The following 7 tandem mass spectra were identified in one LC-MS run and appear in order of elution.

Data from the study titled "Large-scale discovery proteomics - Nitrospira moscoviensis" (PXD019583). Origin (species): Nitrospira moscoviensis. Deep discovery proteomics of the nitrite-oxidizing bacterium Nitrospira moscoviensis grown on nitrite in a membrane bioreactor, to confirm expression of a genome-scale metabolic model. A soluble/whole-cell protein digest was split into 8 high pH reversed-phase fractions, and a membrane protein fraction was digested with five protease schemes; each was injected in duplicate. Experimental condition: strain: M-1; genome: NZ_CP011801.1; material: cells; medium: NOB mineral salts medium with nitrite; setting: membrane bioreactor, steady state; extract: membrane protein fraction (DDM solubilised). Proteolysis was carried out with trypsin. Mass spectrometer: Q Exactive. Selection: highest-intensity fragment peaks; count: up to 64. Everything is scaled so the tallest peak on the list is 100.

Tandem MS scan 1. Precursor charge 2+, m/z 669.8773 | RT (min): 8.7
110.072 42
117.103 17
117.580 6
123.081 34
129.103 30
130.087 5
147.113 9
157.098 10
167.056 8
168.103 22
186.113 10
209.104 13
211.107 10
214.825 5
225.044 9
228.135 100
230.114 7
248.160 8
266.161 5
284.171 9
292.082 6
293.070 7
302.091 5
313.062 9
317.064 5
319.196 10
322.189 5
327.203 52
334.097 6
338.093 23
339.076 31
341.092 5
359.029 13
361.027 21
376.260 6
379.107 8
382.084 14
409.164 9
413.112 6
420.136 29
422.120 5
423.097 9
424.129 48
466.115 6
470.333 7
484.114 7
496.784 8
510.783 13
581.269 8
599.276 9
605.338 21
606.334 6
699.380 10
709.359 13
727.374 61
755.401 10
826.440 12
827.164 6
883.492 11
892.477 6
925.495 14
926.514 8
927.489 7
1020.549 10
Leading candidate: KARVEDALHATK [0.90]
Residues whose order the peaks leave open: K1-E5, A7-L8
Interpreted peaks:
H immonium 110.07
y1-H2O 129.10
y1-NH3 130.09
y1 147.11
y2 248.16
y3 319.20
b9++ 510.78
b6 699.38
y7 755.40
b8 883.49
b9 1020.55

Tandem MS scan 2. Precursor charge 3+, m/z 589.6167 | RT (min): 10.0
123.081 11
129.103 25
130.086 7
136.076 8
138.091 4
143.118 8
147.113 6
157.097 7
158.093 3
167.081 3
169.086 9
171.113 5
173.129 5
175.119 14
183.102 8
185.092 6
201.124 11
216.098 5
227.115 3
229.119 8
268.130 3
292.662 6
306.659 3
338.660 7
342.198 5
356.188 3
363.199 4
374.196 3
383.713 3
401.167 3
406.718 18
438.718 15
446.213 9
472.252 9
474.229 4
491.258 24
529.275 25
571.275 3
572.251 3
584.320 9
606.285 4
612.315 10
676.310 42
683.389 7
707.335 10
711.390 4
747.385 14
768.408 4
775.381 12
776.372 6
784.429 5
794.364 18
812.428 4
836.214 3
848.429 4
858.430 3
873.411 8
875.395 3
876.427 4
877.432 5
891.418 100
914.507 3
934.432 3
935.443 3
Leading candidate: SRVEGM[Oxidation]VTPSTDQSTR [0.99]
Residues whose order the peaks leave open: S1-E4, S14-T15
Interpreted peaks:
PS-CO internal 157.10
y1-NH3 158.09
PS-H2O internal 167.08
VT-CO internal 173.13
y1 175.12
PS internal 185.09
VT internal 201.12
QS internal 216.10
b2-NH3 227.12
VE internal 229.12
b6++ 338.66
y3 363.20
PSTD internal 401.17
b8++ 438.72
y8++ 446.21
b4 472.25
y4-NH3 474.23
y4 491.26
b5 529.28
y5 606.29
b6-CH4SO 612.32
b6 676.31
y6 707.34
a7 747.39
b7 775.38
y7 794.36
b8-CH4SO 812.43
a8 848.43
y8-H2O 873.41
b8 876.43
y8 891.42

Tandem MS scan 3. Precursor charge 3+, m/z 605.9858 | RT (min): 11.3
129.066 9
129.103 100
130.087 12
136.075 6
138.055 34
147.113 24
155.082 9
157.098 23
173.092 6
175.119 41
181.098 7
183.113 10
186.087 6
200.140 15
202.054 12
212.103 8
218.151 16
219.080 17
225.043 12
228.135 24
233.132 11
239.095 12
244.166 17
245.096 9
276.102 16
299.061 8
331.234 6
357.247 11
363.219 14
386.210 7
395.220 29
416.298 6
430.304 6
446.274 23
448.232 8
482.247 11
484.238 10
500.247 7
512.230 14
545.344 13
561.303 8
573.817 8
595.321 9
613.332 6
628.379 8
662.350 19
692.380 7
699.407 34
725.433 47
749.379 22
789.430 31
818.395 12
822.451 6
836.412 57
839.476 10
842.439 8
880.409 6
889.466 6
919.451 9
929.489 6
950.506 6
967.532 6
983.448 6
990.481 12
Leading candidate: EGAKNITAGANPM[Oxidation]EIKR [0.99]
Residues whose order the peaks leave open: E1-N5, T7-G9, A10-N11, I15-K16
Interpreted peaks:
y1 175.12
y3-NH3++ 200.14
y6-CH4SO++ 363.22
y6++ 395.22
y3 416.30
b10-H2O++ 448.23
b5 500.25
y4 545.34
b6-H2O 595.32
b6 613.33
y5-CH4SO 628.38
y5 692.38
y6-CH4SO 725.43
y6 789.43
y7-CH4SO 839.48
b9 842.44
y9-CH4SO 967.53
Further peaks fit a co-eluting peptide: GVAM[Oxidation]SSTDGLTR (2+), giving b2 157.10, b3 228.14, y4 446.27, y5 561.30, y6 662.35, y7 749.38, y8 836.41, y9 983.45

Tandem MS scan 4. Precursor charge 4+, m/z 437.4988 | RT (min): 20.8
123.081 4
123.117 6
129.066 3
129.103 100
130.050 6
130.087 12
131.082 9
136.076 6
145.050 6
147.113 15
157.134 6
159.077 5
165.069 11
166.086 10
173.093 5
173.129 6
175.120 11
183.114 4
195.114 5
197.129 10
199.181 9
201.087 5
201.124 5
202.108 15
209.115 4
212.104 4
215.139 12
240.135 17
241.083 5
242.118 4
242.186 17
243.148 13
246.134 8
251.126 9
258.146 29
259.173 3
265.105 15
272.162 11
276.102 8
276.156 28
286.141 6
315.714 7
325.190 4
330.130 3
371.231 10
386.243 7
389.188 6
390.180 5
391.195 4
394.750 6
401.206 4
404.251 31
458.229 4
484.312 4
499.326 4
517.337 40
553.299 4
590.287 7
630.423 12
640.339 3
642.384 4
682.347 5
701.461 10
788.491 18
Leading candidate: M[Oxidation]QIKAEEISAIIKEK [0.99]
Residues whose order the peaks leave open: M1-Q2, K4-I8
Interpreted peaks:
y1-H2O 129.10
y1-NH3 130.09
y1 147.11
b2-CH4SO 212.10
y2-H2O 258.15
y4++ 259.17
ISA internal 272.16
b2 276.10
y2 276.16
y5++ 315.71
b3-CH4SO 325.19
AEE internal 330.13
IKE internal 371.23
y3-H2O 386.24
b3 389.19
y7++ 394.75
EISA internal 401.21
y3 404.25
KAEE internal 458.23
IIKE internal 484.31
y4-H2O 499.33
y4 517.34
y5 630.42
y6 701.46
y7 788.49

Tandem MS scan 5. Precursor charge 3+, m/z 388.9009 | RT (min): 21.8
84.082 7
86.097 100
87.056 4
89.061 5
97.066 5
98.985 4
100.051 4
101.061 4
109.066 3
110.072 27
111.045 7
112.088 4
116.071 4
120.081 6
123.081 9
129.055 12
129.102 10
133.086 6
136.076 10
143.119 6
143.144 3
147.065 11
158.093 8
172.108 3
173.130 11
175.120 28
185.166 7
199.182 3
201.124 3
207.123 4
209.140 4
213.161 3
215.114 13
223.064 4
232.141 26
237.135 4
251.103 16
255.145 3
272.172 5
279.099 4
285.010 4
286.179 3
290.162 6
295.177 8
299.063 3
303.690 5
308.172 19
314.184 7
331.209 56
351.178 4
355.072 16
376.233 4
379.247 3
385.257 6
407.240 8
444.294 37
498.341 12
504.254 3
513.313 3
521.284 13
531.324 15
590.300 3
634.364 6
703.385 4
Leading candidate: GLHVNLSIVGR [0.99]
Residues whose order the peaks leave open: G1-H3
Interpreted peaks:
L/I immonium 86.10
N immonium 87.06
H immonium 110.07
R-NH3 immonium 112.09
a2 143.12
y1-NH3 158.09
LS-CO internal 173.13
y1 175.12
IV-CO internal 185.17
LS internal 201.12
HV-CO internal 209.14
IV internal 213.16
y2-NH3 215.11
y2 232.14
HV internal 237.14
b3-H2O 290.16
b3 308.17
y3-NH3 314.18
y3 331.21
HVN internal 351.18
a4 379.25
b4 407.24
y4 444.29
b5-NH3 504.25
y5-H2O 513.31
b5 521.28
y5 531.32
b6 634.36
b7-H2O 703.39

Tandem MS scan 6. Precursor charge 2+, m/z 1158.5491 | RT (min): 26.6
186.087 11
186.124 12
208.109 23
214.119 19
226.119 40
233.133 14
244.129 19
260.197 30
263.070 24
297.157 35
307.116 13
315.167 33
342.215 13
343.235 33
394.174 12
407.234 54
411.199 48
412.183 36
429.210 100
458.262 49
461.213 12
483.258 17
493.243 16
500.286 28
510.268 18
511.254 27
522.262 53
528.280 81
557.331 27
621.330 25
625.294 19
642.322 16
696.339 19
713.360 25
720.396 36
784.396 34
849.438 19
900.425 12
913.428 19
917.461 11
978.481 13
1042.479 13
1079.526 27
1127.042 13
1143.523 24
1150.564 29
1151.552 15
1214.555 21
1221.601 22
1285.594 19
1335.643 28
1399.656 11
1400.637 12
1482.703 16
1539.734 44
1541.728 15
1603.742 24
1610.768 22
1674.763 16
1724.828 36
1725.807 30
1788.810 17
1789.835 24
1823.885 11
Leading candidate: ADKNVNAGFNAATEEYVDM[Oxidation]IK [0.99]
Residues whose order the peaks leave open: A1-K3, G8-F9, I20-K21
Interpreted peaks:
NA internal 186.09
NV-CO internal 186.12
NV internal 214.12
DK internal 244.13
y2 260.20
DM[Oxidation] internal 263.07
b3-H2O 297.16
b3 315.17
KNV internal 342.22
y3-CH4SO 343.24
y3 407.23
b4-H2O 411.20
b4-NH3 412.18
b4 429.21
y4-CH4SO 458.26
a5 500.29
b5-H2O 510.27
b5-NH3 511.25
y4 522.26
b5 528.28
y5-CH4SO 557.33
y5 621.33
b6-NH3 625.29
b6 642.32
b7-NH3 696.34
b7 713.36
y6-CH4SO 720.40
y6 784.40
y7-CH4SO 849.44
b9-NH3 900.43
y7 913.43
b9 917.46
y8-CH4SO 978.48
y8 1042.48
y9-CH4SO 1079.53
y9 1143.52
y10-CH4SO 1150.56
y10 1214.56
y11-CH4SO 1221.60
y11 1285.59
y12-CH4SO 1335.64
y12 1399.66
y14-CH4SO 1539.73
y14 1603.74
y15-CH4SO 1610.77
y15 1674.76
y16-CH4SO 1724.83
y16 1788.81
y17-CH4SO 1823.89

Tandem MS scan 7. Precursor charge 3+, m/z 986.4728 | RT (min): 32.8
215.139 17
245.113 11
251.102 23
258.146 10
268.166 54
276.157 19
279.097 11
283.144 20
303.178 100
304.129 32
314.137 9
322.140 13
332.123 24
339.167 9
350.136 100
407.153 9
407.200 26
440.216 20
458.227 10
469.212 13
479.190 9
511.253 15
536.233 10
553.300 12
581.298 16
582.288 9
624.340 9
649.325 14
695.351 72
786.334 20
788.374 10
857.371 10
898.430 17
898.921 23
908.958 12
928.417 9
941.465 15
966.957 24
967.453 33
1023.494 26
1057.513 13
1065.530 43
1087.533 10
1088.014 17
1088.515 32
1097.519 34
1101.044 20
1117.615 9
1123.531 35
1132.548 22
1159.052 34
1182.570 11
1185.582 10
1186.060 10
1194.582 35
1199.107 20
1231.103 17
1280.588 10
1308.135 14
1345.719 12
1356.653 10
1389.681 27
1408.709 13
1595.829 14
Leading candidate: EGYFPVAPTDTQQDIRTEM[Oxidation]ILEMEK [0.90]
Residues whose order the peaks leave open: E1-Y3, V6-A7, P8-D14, I15-I20, E24-K25
Interpreted peaks:
y2-H2O 258.15
PVA internal 268.17
y2 276.16
PTD internal 314.14
a3 322.14
b3-H2O 332.12
b3 350.14
y3 407.20
b4-H2O 479.19
y4 536.23
PVAPTD internal 581.30
y5 649.33
y18-CH4SO++ 1065.53
y18-H2O++ 1088.52
y18++ 1097.52
y20++ 1182.57
y21-CH4SO++ 1199.11
y21++ 1231.10
y11 1408.71